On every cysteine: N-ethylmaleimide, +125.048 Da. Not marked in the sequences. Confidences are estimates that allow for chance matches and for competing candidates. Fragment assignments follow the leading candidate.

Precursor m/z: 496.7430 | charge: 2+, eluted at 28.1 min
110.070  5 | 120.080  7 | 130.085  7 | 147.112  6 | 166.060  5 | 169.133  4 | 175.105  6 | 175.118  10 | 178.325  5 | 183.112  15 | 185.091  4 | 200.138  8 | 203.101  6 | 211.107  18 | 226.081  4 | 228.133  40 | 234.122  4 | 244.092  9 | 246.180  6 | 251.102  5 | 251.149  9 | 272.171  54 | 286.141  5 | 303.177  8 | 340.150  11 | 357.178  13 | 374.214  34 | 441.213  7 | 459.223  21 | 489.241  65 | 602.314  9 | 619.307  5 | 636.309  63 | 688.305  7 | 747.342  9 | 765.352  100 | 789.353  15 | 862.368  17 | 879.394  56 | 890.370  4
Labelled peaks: y6 765.352 | y4 489.241 | y5 636.309 | y7 879.394 | b2 228.133 | y3 374.214 | b2-NH3 211.107 | y7-NH3 862.368 | b3 357.178 | b3-NH3 340.150 | y1 175.118 | y6-H2O 747.342 | int(NE) 244.092 | a2 200.138 | y2 303.177 | Imm-F 120.080 | int(NE-H2O) 226.081
Putative peptide: LNEFDAQR (very strong, 99%)
Share of listed intensity explained: 68%
Bond coverage: 7 of 7
Observed mass: 991.471 Da

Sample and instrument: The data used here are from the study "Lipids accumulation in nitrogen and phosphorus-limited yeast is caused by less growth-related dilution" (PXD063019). Species in the dataset: Yarrowia lipolytica and Rhodotorula toruloides. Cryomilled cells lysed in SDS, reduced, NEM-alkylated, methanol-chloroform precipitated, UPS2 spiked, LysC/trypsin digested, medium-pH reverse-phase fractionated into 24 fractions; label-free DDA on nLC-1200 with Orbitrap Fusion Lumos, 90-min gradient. The sample: strain: IFO0880; material: cells; method: label-free data-dependent acquisition, Orbitrap Fusion Lumos. Proteolysis: trypsin. Spectra were acquired by HCD fragmentation.